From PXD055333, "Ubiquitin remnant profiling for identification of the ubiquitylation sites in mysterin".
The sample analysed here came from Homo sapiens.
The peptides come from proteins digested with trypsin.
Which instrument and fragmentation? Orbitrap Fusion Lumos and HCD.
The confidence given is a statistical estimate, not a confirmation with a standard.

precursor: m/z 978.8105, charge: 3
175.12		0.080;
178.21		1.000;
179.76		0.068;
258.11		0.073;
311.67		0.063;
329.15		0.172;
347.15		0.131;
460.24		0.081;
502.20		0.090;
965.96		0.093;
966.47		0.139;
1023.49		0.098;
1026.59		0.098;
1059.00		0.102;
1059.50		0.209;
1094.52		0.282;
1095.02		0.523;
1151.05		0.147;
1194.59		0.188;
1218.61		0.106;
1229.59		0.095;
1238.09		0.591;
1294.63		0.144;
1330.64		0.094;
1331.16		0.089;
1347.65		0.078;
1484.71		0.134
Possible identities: {"SSTAISSIAADGEFLHELEEK[GG]MEVAR": "90%"}
Mods: a diglycine remnant of ubiquitin on K21
Elemental formula: C124H200N34O46S
Error: +0.7 ppm
Source protein: Nuclear pore complex protein Nup155 (NUP155, O75694)
Species: Homo sapiens
Peak labels:
m/z 175.12: y1
m/z 258.11: b3-H2O
m/z 329.15: b4-H2O
m/z 347.15: b4
m/z 460.24: b5
m/z 965.96: y15^2
m/z 1023.49: y16^2
m/z 1059.00: y17^2
m/z 1059.50: y17^2 isotope
m/z 1094.52: y18^2
m/z 1095.02: y18^2 isotope
m/z 1151.05: y19^2
m/z 1194.59: y20^2
m/z 1218.61: y9
m/z 1229.59: y21-NH3^2
m/z 1238.09: y21^2
m/z 1294.63: y22^2
m/z 1330.64: y10-NH3
m/z 1347.65: y10
m/z 1484.71: y11